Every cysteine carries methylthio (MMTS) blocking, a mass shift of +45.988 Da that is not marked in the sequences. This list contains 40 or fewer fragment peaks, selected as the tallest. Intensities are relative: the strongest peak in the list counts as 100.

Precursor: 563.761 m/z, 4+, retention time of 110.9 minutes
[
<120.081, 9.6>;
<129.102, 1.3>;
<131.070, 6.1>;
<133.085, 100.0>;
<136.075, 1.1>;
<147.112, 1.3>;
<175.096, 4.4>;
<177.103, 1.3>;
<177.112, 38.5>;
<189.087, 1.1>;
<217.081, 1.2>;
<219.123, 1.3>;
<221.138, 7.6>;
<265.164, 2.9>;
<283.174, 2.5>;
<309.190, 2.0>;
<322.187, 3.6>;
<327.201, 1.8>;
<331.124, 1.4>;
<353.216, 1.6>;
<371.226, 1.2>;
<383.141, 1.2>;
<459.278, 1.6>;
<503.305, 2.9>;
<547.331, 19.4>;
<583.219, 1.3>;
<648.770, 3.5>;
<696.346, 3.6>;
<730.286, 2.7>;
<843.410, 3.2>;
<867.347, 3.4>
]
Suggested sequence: AIHPGYGFLSENVHFAESCK [fairly confident]
PTMs: only the fixed ones | Elemental formula: C101H146N26O29S2 | Calculated mass: 2251.0190 Da | Cleavages seen: 9 of 19 | Measured neutral mass: 2251.015 Da
Annotation: {"F immonium": 120.081, "y1-H2O": 129.102, "Y immonium": 136.075, "y1": 147.112, "b3": 322.187, "y3": 383.141, "y5": 583.219, "y11++": 648.770, "b7": 696.346, "y6": 730.286, "b8": 843.410, "y7": 867.347}

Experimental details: Material from Marchantia polymorpha was analysed. The digest was prepared with trypsin. Measured on Orbitrap Exploris 480 (HCD).